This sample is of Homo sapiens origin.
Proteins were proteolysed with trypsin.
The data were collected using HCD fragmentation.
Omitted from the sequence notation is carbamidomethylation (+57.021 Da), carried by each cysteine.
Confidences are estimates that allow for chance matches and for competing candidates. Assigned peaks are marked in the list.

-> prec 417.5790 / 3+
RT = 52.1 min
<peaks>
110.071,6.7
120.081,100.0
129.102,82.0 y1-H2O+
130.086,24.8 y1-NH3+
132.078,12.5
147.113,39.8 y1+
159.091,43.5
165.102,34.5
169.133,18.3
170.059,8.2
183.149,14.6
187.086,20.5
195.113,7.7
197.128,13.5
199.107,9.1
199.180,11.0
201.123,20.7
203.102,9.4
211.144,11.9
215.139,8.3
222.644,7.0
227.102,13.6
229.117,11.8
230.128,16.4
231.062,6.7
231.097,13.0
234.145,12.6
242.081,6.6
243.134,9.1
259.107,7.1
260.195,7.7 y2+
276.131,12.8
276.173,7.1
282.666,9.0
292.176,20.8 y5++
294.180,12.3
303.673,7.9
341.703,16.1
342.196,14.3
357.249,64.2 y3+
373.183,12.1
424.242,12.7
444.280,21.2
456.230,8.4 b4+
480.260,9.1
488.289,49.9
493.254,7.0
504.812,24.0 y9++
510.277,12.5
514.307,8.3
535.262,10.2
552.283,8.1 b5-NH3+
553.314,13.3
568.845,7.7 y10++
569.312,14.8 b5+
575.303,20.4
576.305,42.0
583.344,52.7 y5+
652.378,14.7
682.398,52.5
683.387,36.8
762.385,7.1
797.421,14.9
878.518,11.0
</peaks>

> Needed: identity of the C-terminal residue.
K = lysine.

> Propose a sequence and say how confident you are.
NQGRIVPEPLK, probability 99%

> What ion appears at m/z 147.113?
That peak, m/z 147.113, is y1+: the last residue (K), charge 1+.

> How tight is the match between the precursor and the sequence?
Taking 417.5787 as the calculated m/z, the error equals +0.7 ppm.

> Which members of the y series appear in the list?
y1, y2, y3, y5, y9 and y10.

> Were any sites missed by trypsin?
Yes: after R4 (1 in all).